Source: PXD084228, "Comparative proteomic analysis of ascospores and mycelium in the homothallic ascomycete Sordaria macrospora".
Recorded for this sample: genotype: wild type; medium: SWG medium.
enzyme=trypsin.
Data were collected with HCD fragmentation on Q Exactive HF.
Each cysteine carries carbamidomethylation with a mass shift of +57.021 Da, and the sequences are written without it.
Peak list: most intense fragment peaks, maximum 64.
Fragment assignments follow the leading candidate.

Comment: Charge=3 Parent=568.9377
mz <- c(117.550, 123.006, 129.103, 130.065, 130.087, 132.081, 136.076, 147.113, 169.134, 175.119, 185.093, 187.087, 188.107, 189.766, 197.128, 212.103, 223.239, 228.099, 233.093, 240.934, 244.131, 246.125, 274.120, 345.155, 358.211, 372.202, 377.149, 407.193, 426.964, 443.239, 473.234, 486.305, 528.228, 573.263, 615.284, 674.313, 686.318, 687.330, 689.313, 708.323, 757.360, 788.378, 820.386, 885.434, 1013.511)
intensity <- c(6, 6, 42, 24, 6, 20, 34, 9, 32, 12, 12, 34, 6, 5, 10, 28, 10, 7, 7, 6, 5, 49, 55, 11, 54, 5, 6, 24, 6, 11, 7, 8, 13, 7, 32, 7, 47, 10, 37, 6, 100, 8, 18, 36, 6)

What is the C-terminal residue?
Residue: lysine (K).

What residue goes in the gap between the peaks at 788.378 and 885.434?
Gap of 97.056 observed, consistent with residue mass 97.053 for proline (P).

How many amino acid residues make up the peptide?
Residues: 15.

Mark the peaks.
129.103 y1-H2O+ | 130.087 y1-NH3+ | 136.076 Y immonium | 147.113 y1+ | 244.131 y2-NH3+ | 345.155 y6++ | 358.211 y3+ | 407.193 b3+ | 473.234 y4+ | 528.228 int. PVTDD | 573.263 b5-H2O+ | 674.313 b12++ | 689.313 y6+ | 788.378 y7+ | 820.386 b7+ | 885.434 y8+

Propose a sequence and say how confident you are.
KYDPSTQPVTDDPNK (0.90)

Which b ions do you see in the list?
b3, b7 and b12.

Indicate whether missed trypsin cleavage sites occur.
The count is 1, after K1.